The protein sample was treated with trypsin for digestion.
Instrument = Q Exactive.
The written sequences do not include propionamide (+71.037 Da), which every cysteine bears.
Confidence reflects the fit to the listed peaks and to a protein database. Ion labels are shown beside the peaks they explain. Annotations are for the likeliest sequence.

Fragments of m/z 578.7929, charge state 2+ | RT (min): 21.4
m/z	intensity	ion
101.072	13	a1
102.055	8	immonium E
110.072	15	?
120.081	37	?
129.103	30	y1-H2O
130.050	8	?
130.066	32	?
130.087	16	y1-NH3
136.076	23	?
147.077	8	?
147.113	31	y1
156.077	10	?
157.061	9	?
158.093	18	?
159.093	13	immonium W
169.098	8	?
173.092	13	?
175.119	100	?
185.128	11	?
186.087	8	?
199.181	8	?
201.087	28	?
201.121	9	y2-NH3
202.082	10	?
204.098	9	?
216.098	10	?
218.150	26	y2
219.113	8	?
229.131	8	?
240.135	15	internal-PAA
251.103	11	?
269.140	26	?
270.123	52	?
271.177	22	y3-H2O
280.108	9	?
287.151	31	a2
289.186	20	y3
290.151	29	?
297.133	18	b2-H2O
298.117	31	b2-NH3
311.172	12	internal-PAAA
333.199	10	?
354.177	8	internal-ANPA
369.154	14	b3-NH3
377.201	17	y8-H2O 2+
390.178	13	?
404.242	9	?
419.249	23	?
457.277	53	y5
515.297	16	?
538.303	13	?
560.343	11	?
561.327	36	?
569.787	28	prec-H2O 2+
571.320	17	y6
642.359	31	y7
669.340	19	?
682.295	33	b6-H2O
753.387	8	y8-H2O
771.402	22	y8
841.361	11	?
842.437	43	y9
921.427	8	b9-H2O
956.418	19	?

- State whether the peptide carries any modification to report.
  Modifications to report: none.

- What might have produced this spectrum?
  QWAEANPAAAK
Estimated confidence: near certain

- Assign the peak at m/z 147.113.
  m/z 147.113 is assigned as y1, that is, the last residue (K), charge 1+.